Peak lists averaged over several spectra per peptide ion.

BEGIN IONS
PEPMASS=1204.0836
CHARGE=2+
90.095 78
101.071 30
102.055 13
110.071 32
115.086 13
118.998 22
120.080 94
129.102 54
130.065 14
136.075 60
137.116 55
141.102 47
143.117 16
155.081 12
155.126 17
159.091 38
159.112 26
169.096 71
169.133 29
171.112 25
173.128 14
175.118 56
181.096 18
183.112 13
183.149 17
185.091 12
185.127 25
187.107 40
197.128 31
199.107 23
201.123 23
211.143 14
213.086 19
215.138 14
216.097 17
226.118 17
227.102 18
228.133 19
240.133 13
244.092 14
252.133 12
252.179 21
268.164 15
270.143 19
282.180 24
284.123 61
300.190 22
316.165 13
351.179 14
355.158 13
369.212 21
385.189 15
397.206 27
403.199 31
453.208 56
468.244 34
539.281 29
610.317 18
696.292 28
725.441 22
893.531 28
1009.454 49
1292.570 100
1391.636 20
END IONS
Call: SVLCIGGSWLVPADALEAGDYDR (90%)
Backbone bonds with an ion: 9 of 22 | Species: Escherichia coli
Fragment annotation: 102.055 immonium E | 136.075 immonium Y | 159.091 immonium W | 159.112 a2 | 169.096 b2-H2O | 175.118 y1 | 187.107 b2 | 228.133 int(IGG) | 244.092 int(AGD) | 268.164 int(VPA) | 282.180 b3-H2O | 284.123 int(PAD) | 300.190 b3 | 316.165 int(VLC) | 355.158 int(PADA) | 385.189 b4-H2O | 403.199 b4 | 453.208 y3 | 468.244 int(PADAL) | 696.292 y6 | 1009.454 y9 | 1292.570 y12 | 1391.636 y13

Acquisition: The sample originates from Escherichia coli. Fragmentation used: HCD.